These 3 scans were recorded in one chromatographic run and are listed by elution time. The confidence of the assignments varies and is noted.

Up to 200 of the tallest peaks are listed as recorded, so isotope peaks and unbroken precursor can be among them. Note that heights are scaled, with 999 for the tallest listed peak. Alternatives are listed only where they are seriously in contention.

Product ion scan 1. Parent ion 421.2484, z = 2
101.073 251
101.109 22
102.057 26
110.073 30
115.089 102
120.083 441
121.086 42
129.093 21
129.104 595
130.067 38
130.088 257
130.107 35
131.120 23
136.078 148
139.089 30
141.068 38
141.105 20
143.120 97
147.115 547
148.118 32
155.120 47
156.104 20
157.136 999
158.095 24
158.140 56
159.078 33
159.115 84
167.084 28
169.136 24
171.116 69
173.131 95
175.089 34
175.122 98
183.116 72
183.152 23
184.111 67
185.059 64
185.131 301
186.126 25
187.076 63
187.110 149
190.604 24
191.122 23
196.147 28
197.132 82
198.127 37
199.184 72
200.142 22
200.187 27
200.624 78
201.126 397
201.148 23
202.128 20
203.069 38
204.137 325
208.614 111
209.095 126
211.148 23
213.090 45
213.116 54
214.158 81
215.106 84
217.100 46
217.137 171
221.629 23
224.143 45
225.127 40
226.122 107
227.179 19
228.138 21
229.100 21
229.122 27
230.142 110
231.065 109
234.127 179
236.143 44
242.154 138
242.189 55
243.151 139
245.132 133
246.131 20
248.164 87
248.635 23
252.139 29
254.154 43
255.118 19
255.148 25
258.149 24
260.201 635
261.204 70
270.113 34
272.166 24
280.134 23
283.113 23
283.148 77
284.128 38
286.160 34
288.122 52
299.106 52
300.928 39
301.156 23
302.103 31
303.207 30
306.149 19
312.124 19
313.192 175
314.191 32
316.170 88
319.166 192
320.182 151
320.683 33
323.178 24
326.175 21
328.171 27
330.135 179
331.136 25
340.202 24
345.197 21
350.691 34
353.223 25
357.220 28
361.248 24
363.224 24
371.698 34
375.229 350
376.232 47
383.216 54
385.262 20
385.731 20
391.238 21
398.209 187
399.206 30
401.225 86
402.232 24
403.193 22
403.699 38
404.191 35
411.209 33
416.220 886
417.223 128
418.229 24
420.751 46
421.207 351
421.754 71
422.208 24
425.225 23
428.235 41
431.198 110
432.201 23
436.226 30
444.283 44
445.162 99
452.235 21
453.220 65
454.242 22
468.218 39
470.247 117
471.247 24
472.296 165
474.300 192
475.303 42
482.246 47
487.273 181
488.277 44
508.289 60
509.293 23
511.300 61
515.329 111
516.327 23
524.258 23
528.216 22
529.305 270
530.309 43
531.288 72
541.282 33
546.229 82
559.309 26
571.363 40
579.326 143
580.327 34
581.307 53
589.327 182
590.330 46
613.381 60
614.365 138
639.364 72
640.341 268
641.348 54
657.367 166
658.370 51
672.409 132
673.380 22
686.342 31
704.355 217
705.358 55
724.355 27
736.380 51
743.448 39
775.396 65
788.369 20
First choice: ALQLPN(deam)GK
Confidence in the match: almost certain, 99%
Next best: none in contention
Modifications: deamidation on N6
Intensity explained: 35%
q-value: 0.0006
Organism: Brochothrix thermosphacta
Stretches of unproven order: none
Fragment assignments:
y1+ +K 147.115
y2+ +G 204.137
y3+ +N(deam) 319.166
y4+ +P 416.220
y4++ 208.614
y5+ +L 529.305
y6+ +Q 657.367
y7++ +L 385.731
b2+ +AL 185.131
b3+ +Q 313.192
y1-H2O+ 129.104
y1-NH3+ 130.088
y2-H2O+ 186.126
y2-NH3+ 187.110
y3-H2O+ 301.156
y4-H2O+ 398.209
y6-NH3+ 640.341
a2+ 157.136
internal PN(deam)G 270.113
internal LPN(deam) 326.175
imm. Q 101.073
imm. K 101.109
y1-H2O+ 13C 130.107
y1+ 13C 148.118
a2+ 13C 158.140
y4+ 13C 417.223
y4+ 13C2 418.229
y5+ 13C 530.309
y6-NH3+ 13C 641.348
y6+ 13C 658.370

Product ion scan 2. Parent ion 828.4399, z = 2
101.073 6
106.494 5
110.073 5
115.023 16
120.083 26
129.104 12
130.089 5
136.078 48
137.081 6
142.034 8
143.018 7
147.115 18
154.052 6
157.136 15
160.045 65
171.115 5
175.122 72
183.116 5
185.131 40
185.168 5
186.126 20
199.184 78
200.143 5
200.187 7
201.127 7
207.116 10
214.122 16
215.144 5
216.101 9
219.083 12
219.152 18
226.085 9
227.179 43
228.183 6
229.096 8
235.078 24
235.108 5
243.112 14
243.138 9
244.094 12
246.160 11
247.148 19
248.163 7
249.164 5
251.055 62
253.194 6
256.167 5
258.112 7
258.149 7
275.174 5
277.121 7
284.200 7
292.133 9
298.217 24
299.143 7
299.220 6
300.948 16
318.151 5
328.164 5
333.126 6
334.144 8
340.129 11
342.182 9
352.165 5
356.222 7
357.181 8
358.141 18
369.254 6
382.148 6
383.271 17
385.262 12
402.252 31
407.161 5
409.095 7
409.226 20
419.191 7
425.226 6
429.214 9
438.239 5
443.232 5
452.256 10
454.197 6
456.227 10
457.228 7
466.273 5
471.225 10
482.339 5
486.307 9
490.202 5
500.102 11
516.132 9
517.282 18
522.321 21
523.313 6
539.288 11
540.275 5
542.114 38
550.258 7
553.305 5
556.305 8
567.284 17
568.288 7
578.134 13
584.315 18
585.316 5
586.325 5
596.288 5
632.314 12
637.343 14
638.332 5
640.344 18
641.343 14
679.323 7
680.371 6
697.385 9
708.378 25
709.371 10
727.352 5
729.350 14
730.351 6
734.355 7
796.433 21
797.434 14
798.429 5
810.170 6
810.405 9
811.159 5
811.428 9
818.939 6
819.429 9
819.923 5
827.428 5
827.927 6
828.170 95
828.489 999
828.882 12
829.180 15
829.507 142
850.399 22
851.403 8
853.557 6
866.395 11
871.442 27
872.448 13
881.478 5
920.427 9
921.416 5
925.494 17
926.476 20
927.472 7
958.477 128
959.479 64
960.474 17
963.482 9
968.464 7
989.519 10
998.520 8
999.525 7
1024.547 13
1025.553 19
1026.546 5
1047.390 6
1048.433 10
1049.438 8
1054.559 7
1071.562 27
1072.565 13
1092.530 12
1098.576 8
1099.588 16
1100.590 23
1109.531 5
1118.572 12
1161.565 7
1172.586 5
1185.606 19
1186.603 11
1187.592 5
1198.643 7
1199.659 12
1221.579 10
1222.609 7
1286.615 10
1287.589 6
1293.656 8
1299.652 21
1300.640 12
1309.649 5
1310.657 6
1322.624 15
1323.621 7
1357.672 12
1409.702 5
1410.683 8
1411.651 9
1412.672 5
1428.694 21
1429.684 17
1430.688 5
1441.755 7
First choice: LIENNISYADIYAR with an M+1 precursor
Confidence in the match: almost certain, 99%
Next best: none in contention
Modifications: none
Intensity explained: 23%
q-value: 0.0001
Stretches of unproven order: D10-I11
Fragment assignments:
y1+ +R 175.122
y2+ +A 246.160
y3+ +Y 409.226
y5+ +DI 637.343
y6+ +A 708.378
y7+ +Y 871.442
y8+ +S 958.477
y9+ +I 1071.562
y10+ +N 1185.606
y11+ +N 1299.652
y12+ +E 1428.694
b2+ +LI 227.179
b3+ +E 356.222
b5+ +NN 584.315
y8-NH3++ 471.225
y12-H2O+ 1410.683
b4-H2O+ 452.256
b5-NH3+ 567.284
b6-NH3+ 680.371
a2+ 199.184
p-H2O++ 818.939
p-NH3++ 819.429
internal ENN-H2O 340.129
internal NNI 342.182
internal IEN 357.181
internal ENN 358.141
internal NNIS 429.214
imm. Y 136.078
imm. Y 13C 137.081
a2+ 13C 200.187
b2+ 13C 228.183
b5-NH3+ 13C 568.288
b5+ 13C 585.316
y7+ 13C 872.448
y8+ 13C 959.479
y8+ 13C2 960.474
y9+ 13C 1072.565
y10+ 13C 1186.603

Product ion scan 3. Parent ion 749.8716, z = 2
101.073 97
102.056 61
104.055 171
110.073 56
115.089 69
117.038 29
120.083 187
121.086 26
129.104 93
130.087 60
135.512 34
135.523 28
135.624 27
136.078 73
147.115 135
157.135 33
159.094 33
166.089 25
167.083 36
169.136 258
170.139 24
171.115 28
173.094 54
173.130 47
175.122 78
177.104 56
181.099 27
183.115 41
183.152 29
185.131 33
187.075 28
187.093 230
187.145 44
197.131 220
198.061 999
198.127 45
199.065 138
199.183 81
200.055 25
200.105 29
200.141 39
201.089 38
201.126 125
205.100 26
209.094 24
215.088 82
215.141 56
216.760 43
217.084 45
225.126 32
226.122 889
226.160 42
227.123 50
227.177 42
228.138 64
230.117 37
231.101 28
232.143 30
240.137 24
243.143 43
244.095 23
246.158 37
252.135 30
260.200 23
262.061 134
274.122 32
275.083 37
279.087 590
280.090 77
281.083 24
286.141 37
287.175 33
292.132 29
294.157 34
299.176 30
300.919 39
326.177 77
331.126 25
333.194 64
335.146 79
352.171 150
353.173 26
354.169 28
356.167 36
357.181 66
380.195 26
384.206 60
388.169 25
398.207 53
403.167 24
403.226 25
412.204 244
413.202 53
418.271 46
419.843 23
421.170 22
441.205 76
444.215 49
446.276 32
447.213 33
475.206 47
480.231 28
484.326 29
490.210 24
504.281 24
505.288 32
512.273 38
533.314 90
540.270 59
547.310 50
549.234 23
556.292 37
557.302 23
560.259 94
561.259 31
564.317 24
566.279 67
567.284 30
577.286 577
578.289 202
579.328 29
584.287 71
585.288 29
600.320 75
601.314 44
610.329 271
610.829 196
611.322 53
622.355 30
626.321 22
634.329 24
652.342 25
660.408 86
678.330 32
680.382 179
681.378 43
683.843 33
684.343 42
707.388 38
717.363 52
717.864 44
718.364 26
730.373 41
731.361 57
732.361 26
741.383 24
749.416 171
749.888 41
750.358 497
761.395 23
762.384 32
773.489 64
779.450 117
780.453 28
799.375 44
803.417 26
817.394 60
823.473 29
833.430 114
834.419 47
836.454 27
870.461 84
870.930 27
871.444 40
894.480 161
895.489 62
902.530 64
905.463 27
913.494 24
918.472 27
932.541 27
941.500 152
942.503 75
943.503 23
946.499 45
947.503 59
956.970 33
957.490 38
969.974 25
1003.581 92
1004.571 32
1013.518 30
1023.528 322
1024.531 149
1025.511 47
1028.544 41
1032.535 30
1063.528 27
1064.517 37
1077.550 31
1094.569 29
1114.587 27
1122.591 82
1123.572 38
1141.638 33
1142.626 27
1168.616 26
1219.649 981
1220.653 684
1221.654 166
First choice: unassigned

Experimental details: Five meat-spoiling bacteria (Brochothrix thermosphacta and four lactic acid bacteria of the genera Carnobacterium and Leuconostoc) were grown in a meat simulation medium under constant aeration with air, 100% N2, 30% CO2/70% O2 or 30% CO2/70% N2. The study asks how oxygen and carbon dioxide reshape each species' proteome, using label-free quantitative proteomics of exponential-phase cells from triplicate cultures. Conditions of this sample: material: bacterial cells; medium: meat simulation medium; time: exponential growth phase. Digestion was done with trypsin. Note that the data were acquired on Q Exactive HF-X with HCD fragmentation.